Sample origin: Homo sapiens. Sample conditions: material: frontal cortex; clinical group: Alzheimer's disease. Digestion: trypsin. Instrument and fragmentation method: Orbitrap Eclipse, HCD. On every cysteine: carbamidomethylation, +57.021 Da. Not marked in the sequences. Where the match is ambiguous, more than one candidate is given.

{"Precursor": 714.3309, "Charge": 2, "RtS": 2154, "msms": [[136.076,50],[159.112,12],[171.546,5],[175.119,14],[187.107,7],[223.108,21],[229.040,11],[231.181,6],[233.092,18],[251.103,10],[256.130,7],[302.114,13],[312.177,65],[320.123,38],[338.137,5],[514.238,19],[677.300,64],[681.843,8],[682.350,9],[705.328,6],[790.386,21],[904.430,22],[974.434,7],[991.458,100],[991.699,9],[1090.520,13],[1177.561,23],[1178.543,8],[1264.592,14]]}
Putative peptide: YSSVSNIYSDHR (99%)
Mods: none
Theoretical neutral mass: 1426.6477 Da
Share of listed intensity explained: 88%
Cleavages seen: 10 of 11
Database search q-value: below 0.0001
Source protein: Protein bassoon (BSN, Q9UPA5)
Annotated peaks: imm. Y at 136.08 | internal-SV-CO at 159.11 | y1 at 175.12 | internal-SV at 187.11 | a2 at 223.11 | b2-H2O at 233.09 | b2 at 251.10 | y2 at 312.18 | b3-H2O at 320.12 | b3 at 338.14 | y4 at 514.24 | y5 at 677.30 | parent-H2O(2+) at 705.33 | y6 at 790.39 | y7 at 904.43 | y8-NH3 at 974.43 | y8 at 991.46 | y9 at 1090.52 | y10 at 1177.56 | y11 at 1264.59